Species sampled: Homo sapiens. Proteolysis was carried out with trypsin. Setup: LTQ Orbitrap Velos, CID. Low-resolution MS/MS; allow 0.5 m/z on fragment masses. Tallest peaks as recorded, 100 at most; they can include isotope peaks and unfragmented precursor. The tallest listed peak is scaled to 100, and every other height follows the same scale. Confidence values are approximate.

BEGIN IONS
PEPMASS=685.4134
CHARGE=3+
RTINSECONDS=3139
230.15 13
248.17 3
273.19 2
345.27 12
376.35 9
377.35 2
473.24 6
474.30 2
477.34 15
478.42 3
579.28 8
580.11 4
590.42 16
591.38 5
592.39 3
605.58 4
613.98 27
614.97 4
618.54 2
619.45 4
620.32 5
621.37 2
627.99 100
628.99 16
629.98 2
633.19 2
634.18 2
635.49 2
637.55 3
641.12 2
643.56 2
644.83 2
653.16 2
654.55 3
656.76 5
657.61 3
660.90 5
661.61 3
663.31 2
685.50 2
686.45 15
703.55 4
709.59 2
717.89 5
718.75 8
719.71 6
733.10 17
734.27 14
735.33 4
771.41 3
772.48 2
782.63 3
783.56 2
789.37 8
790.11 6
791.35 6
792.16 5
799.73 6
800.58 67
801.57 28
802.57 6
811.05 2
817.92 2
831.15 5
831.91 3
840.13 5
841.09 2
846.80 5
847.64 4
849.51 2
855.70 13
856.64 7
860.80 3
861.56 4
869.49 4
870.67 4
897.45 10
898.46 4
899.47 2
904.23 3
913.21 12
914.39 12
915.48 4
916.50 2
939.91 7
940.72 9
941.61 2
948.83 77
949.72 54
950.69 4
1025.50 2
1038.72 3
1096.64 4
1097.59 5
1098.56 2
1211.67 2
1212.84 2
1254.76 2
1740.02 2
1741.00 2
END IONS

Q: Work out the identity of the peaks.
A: 376.35 = y1+ +K[+229.1629]; 477.34 = y2+ +T; 590.42 = y3+ +L; 703.55 = y4+ +I; 800.58 = y5+ +P; 660.90 = y7++ +YK[+229.1629]; 717.89 = y8++ +N; 855.70 = y10++ +QF; 345.27 = b1+ +[+229.1629]-D; 473.24 = b2+ +Q; 620.32 = b3+ +F; 897.45 = b5+ +NY; 1254.76 = b6+ +K[+229.1629]; 627.99 = b6++; 733.10 = b8++ +PI; 840.13 = b10++ +LT; 377.35 = y1+ isotope; 474.30 = b2+ isotope; 478.42 = y2+ isotope; 591.38 = y3+ isotope; 621.37 = b3+ isotope; 801.57 = y5+ isotope; 898.46 = b5+ isotope

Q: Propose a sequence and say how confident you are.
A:
  [+229.1629]-DQFNYK[+229.1629]PILTK[+229.1629], secure

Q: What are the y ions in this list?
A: y1, y2, y3, y4, y5, y7, y8 and y10.

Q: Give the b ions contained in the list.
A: b1, b2, b3, b5, b6, b8 and b10.